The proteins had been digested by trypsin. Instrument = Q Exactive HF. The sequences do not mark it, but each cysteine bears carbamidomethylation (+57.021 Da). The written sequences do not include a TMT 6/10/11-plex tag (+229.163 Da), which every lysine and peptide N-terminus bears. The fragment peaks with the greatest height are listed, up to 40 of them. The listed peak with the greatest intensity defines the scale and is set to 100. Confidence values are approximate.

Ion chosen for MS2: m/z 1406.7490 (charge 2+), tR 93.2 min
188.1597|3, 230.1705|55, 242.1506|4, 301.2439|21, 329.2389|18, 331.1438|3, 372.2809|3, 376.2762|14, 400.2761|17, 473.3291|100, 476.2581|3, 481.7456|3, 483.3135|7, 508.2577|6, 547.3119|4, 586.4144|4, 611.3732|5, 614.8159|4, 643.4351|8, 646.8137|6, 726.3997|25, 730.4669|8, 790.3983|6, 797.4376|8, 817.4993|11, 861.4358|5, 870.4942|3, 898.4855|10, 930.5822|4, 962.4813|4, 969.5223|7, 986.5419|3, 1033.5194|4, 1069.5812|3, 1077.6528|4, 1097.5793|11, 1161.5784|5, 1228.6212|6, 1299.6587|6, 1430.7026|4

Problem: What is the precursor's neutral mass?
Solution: The value is 2811.483 Da, the product of (m/z − 1.00728) and 2.

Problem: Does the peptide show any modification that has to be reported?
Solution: Yes. To report: oxidation on M3.

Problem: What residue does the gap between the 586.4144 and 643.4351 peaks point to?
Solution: The interval measures 57.0207 and matches glycine (G), residue mass 57.0215.

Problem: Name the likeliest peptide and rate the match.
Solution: VAM[+15.9949]QDATAQMAMLQFISSGLPK
How sure: near certain, 99%
Not ruled out: none

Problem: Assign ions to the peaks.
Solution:
mz,ion
473.33,y2
230.17,cleaved tag
726.40,b5-CH4SO
301.24,a1
329.24,b1
400.28,b2
376.28,y1
1097.58,b9-CH4SO
817.50,y6
898.49,b7-CH4SO
643.44,y4
797.44,b6-CH4SO
730.47,y5
969.52,b8-CH4SO
483.31,b3-CH4SO
1228.62,b10-CH4SO
790.40,b5
1299.66,b11-CH4SO
861.44,b6
611.37,b4-CH4SO
1161.58,b9
586.41,y3
962.48,b7
1077.65,y8
930.58,y7
1033.52,b8
242.15,LQ internal
1430.70,b12-CH4SO
547.31,b3
372.28,a2
331.14,AQM internal

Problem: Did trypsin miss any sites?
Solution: The peptide contains none.

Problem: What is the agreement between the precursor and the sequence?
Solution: Referenced to the computed m/z of 1406.7442, the error is +3.4 ppm.